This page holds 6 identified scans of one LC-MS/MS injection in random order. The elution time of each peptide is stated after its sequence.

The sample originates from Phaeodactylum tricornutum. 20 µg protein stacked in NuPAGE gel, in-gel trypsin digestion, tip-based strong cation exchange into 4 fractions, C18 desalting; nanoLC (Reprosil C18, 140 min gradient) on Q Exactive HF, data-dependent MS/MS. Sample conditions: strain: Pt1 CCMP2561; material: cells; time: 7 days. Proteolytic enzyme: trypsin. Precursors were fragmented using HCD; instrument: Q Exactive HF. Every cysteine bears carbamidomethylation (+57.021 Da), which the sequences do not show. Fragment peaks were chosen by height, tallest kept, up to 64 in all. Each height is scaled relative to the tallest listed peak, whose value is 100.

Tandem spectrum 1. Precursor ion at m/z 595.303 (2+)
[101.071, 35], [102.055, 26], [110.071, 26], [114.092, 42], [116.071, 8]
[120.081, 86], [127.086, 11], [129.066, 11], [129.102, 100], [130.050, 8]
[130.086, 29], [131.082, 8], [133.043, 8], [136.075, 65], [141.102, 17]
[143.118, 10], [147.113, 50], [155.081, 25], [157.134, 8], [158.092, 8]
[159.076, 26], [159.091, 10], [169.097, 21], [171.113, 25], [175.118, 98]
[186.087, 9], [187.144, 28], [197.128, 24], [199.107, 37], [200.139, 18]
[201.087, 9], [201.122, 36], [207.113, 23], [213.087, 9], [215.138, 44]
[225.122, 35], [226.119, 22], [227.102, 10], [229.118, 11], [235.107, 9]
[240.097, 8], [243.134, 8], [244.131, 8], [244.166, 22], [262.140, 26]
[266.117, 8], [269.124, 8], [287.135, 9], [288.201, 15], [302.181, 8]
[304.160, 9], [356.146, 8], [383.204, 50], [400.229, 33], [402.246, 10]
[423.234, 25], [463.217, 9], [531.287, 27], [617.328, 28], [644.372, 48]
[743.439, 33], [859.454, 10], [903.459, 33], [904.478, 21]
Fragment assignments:
175.12	y1+ +R
288.20	y2+ +I
402.25	y3+ +N
531.29	y4+ +E
644.37	y5+ +L
743.44	y6+ +V
159.08	b2+ +TG
287.14	b3+ +Q
158.09	y1-NH3+
269.12	b3-H2O+
131.08	a2+
101.07	immonium Q
102.06	immonium E
133.04	immonium C(cam)
Leading candidate: TGQCVLENIR (confidence 99%)
Recorded at 35.2 min

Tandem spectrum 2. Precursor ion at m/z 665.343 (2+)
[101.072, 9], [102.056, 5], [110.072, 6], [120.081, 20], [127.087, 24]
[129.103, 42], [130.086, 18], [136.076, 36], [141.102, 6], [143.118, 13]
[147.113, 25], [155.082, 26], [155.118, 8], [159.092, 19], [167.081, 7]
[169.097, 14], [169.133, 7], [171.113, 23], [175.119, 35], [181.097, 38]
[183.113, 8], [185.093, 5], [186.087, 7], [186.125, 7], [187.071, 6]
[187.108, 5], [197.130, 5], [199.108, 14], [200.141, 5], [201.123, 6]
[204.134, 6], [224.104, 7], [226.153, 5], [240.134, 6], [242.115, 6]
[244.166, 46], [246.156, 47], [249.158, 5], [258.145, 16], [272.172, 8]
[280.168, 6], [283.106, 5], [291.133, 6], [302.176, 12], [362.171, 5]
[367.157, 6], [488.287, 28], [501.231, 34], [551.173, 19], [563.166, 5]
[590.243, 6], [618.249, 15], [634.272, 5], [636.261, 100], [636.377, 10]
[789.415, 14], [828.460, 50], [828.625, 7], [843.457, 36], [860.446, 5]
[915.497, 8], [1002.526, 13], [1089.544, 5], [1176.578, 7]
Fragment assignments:
147.11	y1+ +K
244.17	y2+ +P
488.29	y4+ +PF
789.42	y7+ +SVD
860.45	y8+ +A
171.11	b2+ +VA
129.10	y1-H2O+
130.09	y1-NH3+
226.15	y2-H2O+
143.12	a2+
101.07	immonium Q
120.08	immonium F
Leading candidate: VANGQASVDPFPK (confidence 99%)
Recorded at 35.6 min

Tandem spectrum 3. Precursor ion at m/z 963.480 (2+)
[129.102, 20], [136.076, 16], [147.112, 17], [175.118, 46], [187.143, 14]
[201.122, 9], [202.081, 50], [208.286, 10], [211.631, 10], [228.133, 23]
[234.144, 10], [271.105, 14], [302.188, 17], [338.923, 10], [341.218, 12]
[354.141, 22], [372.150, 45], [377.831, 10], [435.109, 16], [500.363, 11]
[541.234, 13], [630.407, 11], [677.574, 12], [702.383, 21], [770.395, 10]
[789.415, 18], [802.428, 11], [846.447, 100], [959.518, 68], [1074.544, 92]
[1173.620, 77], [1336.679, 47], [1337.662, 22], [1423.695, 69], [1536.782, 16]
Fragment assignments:
175.12	y1+ +R
702.38	y8+
789.42	y9+ +S
846.45	y10+ +G
959.52	y11+ +L
1074.54	y12+ +D
1173.62	y13+ +V
1336.68	y14+ +Y
1423.70	y15+ +S
1536.78	y16+ +L
202.08	b2+ +NS
271.11	b3-H2O+
372.15	b4-H2O+
201.12	LS internal
136.08	immonium Y
Leading candidate: NSSTLSYVDLGSGTGGAAIR (confidence 99%)
Recorded at 61.1 min

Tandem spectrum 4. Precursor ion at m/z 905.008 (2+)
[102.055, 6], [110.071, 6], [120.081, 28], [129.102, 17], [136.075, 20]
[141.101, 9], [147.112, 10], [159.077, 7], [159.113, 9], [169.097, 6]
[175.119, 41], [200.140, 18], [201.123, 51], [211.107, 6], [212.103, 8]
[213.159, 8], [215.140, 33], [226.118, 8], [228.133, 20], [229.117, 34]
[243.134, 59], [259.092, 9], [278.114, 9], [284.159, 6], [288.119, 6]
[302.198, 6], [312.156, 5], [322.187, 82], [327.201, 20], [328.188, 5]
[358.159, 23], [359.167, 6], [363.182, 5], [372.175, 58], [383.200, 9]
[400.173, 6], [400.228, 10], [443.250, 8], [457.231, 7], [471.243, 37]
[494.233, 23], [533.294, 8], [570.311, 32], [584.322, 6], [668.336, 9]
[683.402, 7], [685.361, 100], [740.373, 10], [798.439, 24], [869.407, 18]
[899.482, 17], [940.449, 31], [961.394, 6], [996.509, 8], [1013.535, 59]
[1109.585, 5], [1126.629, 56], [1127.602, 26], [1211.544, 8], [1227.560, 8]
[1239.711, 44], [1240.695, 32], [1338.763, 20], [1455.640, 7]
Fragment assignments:
175.12	y1+ +R
400.23	y3+ +PQ
685.36	y6+ +PTS
798.44	y7+ +I
899.48	y8+ +T
1013.54	y9+ +N
1126.63	y10+ +L
1239.71	y11+ +I
1338.76	y12+ +V
243.13	b2+ +LE
372.18	b3+ +E
471.24	b4+ +V
570.31	b5+ +V
683.40	b6+ +I
383.20	y3-NH3+
668.34	y6-NH3+
996.51	y9-NH3+
1109.59	y10-NH3+
215.14	a2+
443.25	a4+
200.14	LN-CO internal
201.12	EV-CO internal
211.11	EV-H2O internal
213.16	VI internal
226.12	PQ internal
228.13	LN internal
229.12	EV internal
259.09	EE internal
328.19	EVV internal
358.16	EEV internal
457.23	EEVV internal
102.06	immonium E
Leading candidate: LEEVVILNTIPTSPQR (confidence 99%)
Recorded at 78.9 min

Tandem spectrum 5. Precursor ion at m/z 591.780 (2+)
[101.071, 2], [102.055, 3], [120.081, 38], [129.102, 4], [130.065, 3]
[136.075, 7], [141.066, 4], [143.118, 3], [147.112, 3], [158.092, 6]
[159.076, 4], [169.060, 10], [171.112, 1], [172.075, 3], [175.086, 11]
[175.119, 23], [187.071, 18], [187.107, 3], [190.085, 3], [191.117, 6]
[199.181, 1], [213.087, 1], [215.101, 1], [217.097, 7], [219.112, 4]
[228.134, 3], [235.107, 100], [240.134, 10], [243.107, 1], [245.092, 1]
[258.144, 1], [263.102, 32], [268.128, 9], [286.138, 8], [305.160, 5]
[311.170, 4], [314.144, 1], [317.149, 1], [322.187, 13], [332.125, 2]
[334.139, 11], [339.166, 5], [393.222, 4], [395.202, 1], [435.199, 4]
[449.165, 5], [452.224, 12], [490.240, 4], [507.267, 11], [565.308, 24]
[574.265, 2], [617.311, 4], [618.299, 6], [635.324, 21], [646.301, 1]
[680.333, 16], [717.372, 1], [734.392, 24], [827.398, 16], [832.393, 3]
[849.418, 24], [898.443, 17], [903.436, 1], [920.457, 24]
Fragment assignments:
175.12	y1+ +R
322.19	y2+ +F
393.22	y3+ +A
507.27	y4+ +N
635.32	y5+ +Q
734.39	y6+ +V
849.42	y7+ +D
920.46	y8+ +A
263.10	b2+ +DF
334.14	b3+ +A
449.17	b4+ +D
158.09	y1-NH3+
305.16	y2-NH3+
490.24	y4-NH3+
618.30	y5-NH3+
717.37	y6-NH3+
832.39	y7-NH3+
903.44	y8-NH3+
245.09	b2-H2O+
235.11	a2+
187.11	DV-CO internal
191.12	FA-CO internal
215.10	DV internal
219.11	FA internal
228.13	VQ internal
243.11	QN internal
314.14	QNA internal
101.07	immonium Q
120.08	immonium F
Leading candidate: DFADVQNAFR (confidence 99%)
Likely also present: EGVAFDIGGYR, charge 2, m/z 592.29; its peaks: b2+ 187.07, b3+ 286.14, y3+ 395.20, y4+ 452.22, y5+ 565.31, y6+ 680.33, y7+ 827.40, y8+ 898.44
Recorded at 61.3 min

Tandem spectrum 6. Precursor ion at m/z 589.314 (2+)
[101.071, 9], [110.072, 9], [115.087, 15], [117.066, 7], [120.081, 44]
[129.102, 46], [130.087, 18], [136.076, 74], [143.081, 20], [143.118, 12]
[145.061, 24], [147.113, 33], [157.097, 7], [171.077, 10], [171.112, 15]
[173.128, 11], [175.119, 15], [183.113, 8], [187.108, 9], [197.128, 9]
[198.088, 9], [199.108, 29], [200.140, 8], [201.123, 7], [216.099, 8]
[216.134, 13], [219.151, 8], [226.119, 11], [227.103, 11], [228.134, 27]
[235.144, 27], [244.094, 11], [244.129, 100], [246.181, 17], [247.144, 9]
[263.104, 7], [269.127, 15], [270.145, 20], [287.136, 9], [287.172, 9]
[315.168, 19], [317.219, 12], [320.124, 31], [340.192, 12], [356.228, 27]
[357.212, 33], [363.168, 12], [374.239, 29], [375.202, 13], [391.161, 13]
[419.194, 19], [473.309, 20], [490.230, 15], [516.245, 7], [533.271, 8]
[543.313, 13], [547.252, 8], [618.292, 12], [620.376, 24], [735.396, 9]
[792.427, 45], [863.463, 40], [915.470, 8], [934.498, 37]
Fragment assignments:
147.11	y1+ +K
246.18	y2+ +V
374.24	y3+ +Q
473.31	y4+ +V
620.38	y5+ +F
792.43	y7+ +GD
863.46	y8+ +A
934.50	y9+ +A
145.06	b2+ +SG
244.13	b3+ +V
315.17	b4+ +A
129.10	y1-H2O+
130.09	y1-NH3+
356.23	y3-H2O+
357.21	y3-NH3+
226.12	b3-H2O+
117.07	a2+
216.13	a3+
287.17	a4+
115.09	AA-CO internal
143.08	AA internal
143.12	VA-CO internal
157.10	GV internal
171.11	VA internal
200.14	VQ-CO internal
219.15	FV-CO internal
228.13	VQ internal
244.09	AGD internal
247.14	FV internal
263.10	DF internal
320.12	GDF internal
375.20	FVQ internal
391.16	AGDF internal
419.19	GDFV internal
490.23	DFVQ internal
101.07	immonium Q
120.08	immonium F
Leading candidate: SGVAAGDFVQVK (confidence 99%)
Recorded at 41.0 min